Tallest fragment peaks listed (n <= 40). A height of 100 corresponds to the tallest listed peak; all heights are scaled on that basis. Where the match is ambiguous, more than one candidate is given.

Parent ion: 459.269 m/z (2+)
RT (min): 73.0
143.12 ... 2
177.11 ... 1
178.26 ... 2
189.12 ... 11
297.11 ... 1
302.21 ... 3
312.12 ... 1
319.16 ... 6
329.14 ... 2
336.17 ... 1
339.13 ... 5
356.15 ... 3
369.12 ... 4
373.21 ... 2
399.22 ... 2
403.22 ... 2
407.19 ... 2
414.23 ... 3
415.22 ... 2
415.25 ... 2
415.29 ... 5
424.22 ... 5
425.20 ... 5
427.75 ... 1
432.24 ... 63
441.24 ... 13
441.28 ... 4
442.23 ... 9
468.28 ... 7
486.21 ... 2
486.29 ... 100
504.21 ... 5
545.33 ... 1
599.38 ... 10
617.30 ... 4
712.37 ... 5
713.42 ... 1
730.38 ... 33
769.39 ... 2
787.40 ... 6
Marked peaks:
319.16  y3+ +NSV
432.24  y4+ +L
545.33  y5+ +I
373.21  b4+
486.29  b5+ +I
599.38  b6+ +L
713.42  b7+ +N
414.23  y4-H2O+
415.22  y4-NH3+
468.28  b5-H2O+
Candidates, best first:
* STIAILNSV	0.99
Mods: none
Formula: C40H72N10O14
Backbone bonds with an ion: 4 of 8
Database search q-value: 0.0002
Source protein: Condensin-2 complex subunit D3 (NCAPD3, P42695)
Protein positions: 1350-1358
Species: Homo sapiens
Residues whose order the peaks leave open: S1-A4, S8-V9
Another precursor seems to contribute: EVAGM(ox)LIGL, 2+, precursor 459.75. Ions: y2+ 189.12, y3+ 302.21, y4+ 415.29, b5+ 504.21, b6+ 617.30, b7+ 730.38, b8+ 787.40

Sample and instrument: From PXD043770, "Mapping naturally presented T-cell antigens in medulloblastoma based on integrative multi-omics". The origin of the sample is Homo sapiens. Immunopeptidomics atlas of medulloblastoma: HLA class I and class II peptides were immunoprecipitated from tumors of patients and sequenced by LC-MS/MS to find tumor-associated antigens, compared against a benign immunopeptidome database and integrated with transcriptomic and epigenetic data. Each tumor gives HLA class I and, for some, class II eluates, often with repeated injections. The sample: material: brain tumor tissue; clinical group: medulloblastoma; extract: HLA class I immunoprecipitation (W6/32). Keep in mind that nobody digested this sample with a protease before measuring it. Recorded with CID fragmentation (instrument: Orbitrap Fusion Lumos).